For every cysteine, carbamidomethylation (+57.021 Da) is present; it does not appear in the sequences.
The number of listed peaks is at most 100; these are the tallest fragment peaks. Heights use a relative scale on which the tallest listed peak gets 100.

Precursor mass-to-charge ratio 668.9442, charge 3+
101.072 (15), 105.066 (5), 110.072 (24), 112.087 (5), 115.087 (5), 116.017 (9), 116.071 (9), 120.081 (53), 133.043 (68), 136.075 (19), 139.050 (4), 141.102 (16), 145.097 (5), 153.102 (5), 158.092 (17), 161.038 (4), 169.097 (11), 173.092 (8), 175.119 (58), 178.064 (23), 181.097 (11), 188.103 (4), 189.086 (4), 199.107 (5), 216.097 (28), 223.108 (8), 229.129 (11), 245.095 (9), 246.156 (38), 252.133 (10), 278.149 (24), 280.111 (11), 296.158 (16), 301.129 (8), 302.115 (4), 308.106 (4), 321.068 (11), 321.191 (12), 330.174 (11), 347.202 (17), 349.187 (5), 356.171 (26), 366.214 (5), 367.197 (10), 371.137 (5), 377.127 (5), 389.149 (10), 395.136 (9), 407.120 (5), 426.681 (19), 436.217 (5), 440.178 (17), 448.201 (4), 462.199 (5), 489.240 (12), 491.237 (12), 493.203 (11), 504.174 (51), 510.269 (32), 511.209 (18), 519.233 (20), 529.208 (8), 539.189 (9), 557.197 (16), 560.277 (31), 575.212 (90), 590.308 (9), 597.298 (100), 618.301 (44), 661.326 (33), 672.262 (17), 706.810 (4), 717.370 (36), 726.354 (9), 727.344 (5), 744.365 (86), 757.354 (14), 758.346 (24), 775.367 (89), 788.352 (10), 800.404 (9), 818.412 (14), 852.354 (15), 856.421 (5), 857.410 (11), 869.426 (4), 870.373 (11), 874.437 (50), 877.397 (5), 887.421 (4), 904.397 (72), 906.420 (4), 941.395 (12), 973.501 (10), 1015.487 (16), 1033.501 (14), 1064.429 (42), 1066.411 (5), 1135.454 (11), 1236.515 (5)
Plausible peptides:
1. APM[Oxidation]GSDPPTACCFSYTAR (confidence 0.99)
Modifications: oxidation on M3 | Molecular formula: C83H125N23O29S3 | Mass error: -3.4 ppm | Intensity explained: 58% | Cleavages seen: 13 of 17
Interpreted peaks: 175.119 [y1] | 246.156 [y2] | 347.202 [y3] | 510.269 [y4] | 597.298 [y5] | 744.365 [y6] | 904.397 [y7] | 1064.429 [y8] | 1135.454 [y9] | 1236.515 [y10] | 169.097 [b2] | 575.212 [b6] | 672.262 [b7] | 870.373 [b9] | 941.395 [b10] | 158.092 [y1-NH3] | 229.129 [y2-NH3] | 330.174 [y3-NH3] | 726.354 [y6-H2O] | 727.344 [y6-NH3] | 706.810 [y12-H2O++] | 252.133 [b3-CH4SO] | 557.197 [b6-H2O] | 852.354 [b9-H2O] | 877.397 [b10-CH4SO] | 141.102 [a2] | 145.097 [internal TA-CO] | 173.092 [internal TA] | 181.097 [internal PT-H2O] | 199.107 [internal PT] | 245.095 [internal PM[Oxidation]] | 278.149 [internal PPT-H2O] | 280.111 [internal CF-CO] | 296.158 [internal PPT] | 302.115 [internal PM[Oxidation]G] | 308.106 [internal CF] | 321.068 [internal CC] | 367.197 [internal PPTA] | 377.127 [internal CFS-H2O] | 389.149 [internal PM[Oxidation]GS] | 395.136 [internal CFS] | 407.120 [internal M[Oxidation]GSD] | 504.174 [internal PM[Oxidation]GSD] | 112.087 [immonium R-NH3] | 120.081 [immonium F] | 133.043 [immonium C(cam)] | 136.075 [immonium Y]

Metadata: Biological source: Homo sapiens. Sample conditions: material: PBMC supernatant (secretome). Peptides were fragmented with HCD.